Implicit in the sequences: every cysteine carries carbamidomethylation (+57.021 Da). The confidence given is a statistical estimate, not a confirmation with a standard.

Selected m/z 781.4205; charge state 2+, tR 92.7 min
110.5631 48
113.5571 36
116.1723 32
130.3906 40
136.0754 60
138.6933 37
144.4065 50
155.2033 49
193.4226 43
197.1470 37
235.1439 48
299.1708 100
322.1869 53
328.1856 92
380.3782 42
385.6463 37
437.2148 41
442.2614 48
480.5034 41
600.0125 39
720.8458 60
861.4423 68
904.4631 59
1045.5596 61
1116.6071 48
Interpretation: NALFAAINQGSNITK
How sure: high
Mods: none; Elemental formula: C68H112N20O22; Calculated mass: 1560.8260 Da; Intensity explained: 22%; Backbone bonds with an ion: 4 of 14; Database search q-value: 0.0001; Neutral mass: 1560.826 Da; Stretches of unproven order: N1-L3, A6-I7, N8-K15
Fragment matches: 861.4423 (y(8)); 1045.5596 (y(10) +AI); 1116.6071 (y(11) +A); 299.1708 (b(3) +NAL)

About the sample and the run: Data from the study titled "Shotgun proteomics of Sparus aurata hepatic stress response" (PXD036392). This one is from Sparus aurata. The sample: material: liver; trial: overcrowding; time: 54 days. Proteins were proteolysed with trypsin. Instrument | Q Exactive.